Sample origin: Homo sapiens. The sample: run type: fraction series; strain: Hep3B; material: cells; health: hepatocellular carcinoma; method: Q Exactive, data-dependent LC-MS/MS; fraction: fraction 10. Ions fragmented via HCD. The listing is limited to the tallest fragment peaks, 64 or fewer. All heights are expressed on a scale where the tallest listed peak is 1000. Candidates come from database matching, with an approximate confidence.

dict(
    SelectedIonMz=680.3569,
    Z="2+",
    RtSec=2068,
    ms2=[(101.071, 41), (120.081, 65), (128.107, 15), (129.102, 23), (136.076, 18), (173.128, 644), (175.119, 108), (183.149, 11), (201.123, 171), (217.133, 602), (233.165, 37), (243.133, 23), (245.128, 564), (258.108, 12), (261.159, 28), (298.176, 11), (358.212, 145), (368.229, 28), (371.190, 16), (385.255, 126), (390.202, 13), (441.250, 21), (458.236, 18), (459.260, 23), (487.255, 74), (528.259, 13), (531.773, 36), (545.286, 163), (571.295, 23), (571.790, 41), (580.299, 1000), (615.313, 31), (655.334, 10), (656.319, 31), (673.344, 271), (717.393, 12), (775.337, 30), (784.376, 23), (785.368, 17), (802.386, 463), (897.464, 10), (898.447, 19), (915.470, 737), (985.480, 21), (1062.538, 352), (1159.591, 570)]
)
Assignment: TVPFLEQC[Carbamidomethyl]PIR
How sure: 99%
Also possible: none found
Modified residues: carbamidomethylation on C8; Precursor mass error: -1.8 ppm; Organism: Homo sapiens
Matched peaks:
- y1+, 175.12
- y3+, 385.26
- y4+, 545.29
- y5+, 673.34
- y6+, 802.39
- y7+, 915.47
- y7++, 458.24
- y8+, 1062.54
- y8++, 531.77
- y9+, 1159.59
- y9++, 580.30
- b2+, 201.12
- b3+, 298.18
- y3-NH3+, 368.23
- y4-NH3+, 528.26
- y5-NH3+, 656.32
- y6-H2O+, 784.38
- y7-H2O+, 897.46
- y7-NH3+, 898.45
- y9-H2O++, 571.30
- y9-NH3++, 571.79
- a2+, 173.13
- PF-CO internal, 217.13
- FL-CO internal, 233.17
- LE internal, 243.13
- PF internal, 245.13
- EQ internal, 258.11
- FL internal, 261.16
- PFL internal, 358.21
- LEQ internal, 371.19
- FLE internal, 390.20
- PFLE internal, 487.26
- PFLEQ internal, 615.31
- immonium Q, 101.07
- immonium F, 120.08